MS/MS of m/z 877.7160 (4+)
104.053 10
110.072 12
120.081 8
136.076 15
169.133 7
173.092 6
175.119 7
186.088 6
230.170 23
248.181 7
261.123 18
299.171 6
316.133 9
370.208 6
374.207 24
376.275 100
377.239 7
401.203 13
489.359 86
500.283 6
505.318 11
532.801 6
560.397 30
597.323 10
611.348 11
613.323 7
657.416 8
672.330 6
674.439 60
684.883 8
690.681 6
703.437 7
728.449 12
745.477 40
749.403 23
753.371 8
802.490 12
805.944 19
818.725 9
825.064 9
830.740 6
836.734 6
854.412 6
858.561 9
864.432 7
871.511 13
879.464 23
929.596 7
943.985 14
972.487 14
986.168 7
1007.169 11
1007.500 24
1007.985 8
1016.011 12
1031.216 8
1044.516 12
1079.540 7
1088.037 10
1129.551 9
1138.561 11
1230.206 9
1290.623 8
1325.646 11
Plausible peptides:
1. (+229.16)-EYNLDK(+229.16)FELM(+15.99)EGSGSTMTAALANAIK(+229.16) (99%)
Elemental formula: C145[13C]12H254N33[15N]3O49S2; Theoretical neutral mass: 3506.8245 Da; Intensity explained: 69%; Cleavages seen: 19 of 25; Measured neutral mass: 3506.835 Da; Order not fixed by the main ion series: E1-L4, E8-L9, M17-A19
Fragment annotation: M immonium 104.053; F immonium 120.081; Y immonium 136.076; internal-TA 173.092; internal-AN 186.088; cleaved tag 230.170; internal-LAN 299.171; internal-ALAN 370.208; y1 376.275; y2 489.359; y3 560.397; b6^2 611.348; y4-NH3 657.416; y4 674.439; b7^2 684.883; y5-NH3 728.449; y5 745.477; b4 749.403; b9^2 805.944; y6 858.561; b5 864.432; b10^2 879.464; y7 929.596; b11^2 943.985; b12^2 972.487; b13-NH3^2 1007.500; b13^2 1016.011; b14^2 1044.516; b15^2 1088.037; b16-H2O^2 1129.551; b16^2 1138.561; b20^2 1325.646

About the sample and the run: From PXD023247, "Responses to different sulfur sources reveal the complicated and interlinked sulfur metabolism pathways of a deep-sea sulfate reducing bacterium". Sample origin: Oceanidesulfovibrio marinus. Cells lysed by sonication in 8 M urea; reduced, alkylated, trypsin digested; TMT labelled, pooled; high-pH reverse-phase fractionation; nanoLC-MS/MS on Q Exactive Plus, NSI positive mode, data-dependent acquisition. Conditions of this sample: run type: fraction series; strain: CS1; material: cells. Proteolysis: trypsin. Note that the data were acquired on Q Exactive Plus with HCD fragmentation.